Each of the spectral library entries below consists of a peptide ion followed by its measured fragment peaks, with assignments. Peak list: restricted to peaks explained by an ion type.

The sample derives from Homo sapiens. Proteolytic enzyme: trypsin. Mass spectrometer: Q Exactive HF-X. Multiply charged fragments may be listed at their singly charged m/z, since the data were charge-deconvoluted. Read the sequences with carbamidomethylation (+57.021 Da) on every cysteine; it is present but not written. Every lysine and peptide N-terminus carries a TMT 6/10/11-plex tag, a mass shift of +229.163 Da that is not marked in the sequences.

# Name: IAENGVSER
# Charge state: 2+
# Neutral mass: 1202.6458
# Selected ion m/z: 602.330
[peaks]
1203.658; 100 (p)
230.171; 99 (intact tag)
175.120; 48 (y1)
714.401; 21 (b5)
861.409; 17 (y8)
343.255; 15 (b1)
315.260; 13 (a1)
158.093; 11 (y1-NH3)
543.335; 10 (b3)
661.328; 10 (y6)
112.087; 8 (Imm-R-NH3)
414.293; 8 (b2)
813.470; 8 (b6)
374.169; 8 (y3-NH3)
785.475; 7 (a6)
102.055; 6 (Imm-E)
657.378; 6 (b4)
Confidence: confident, 99%

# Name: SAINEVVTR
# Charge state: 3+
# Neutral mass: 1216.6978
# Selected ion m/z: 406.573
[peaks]
388.240; 100 (b2)
375.236; 70 (y3)
175.119; 37 (y1)
501.324; 33 (b3)
615.368; 28 (b4)
317.203; 25 (b1)
360.245; 24 (a2)
276.167; 24 (y2)
474.305; 23 (y4)
259.141; 20 (y2-NH3)
230.171; 16 (intact tag)
102.055; 14 (Imm-E)
473.329; 11 (a3)
744.411; 10 (b5)
727.385; 9 (b5-NH3)
158.093; 9 (y1-NH3)
603.348; 9 (y5)
201.124; 8 (VT internal)
716.416; 6 (a5)
357.226; 6 (y3-H2O)
244.093; 5 (NE internal)
226.083; 5 (NE-H2O internal)
289.208; 5 (a1)
358.209; 4 (y3-NH3)
370.230; 4 (b2-H2O)
173.129; 4 (VT-CO internal)
183.113; 4 (VT-H2O internal)
585.337; 4 (y5-H2O)
717.386; 4 (y6)
587.373; 3 (a4)
Confidence: confident, 99%

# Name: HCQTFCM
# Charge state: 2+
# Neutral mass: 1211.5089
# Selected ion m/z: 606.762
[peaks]
230.171; 100 (intact tag)
738.357; 93 (b4-H2O)
655.320; 74 (b3)
367.230; 68 (b1)
133.043; 55 (Imm-C(cam))
120.081; 54 (Imm-F)
527.261; 51 (b2)
627.325; 45 (a3)
110.071; 34 (Imm-H)
756.368; 33 (b4)
310.090; 30 (y2)
101.071; 29 (Imm-Q)
499.266; 26 (a2)
728.373; 21 (a4)
292.079; 20 (y2-H2O)
339.235; 16 (a1)
150.059; 10 (y1)
Confidence: confident, 99%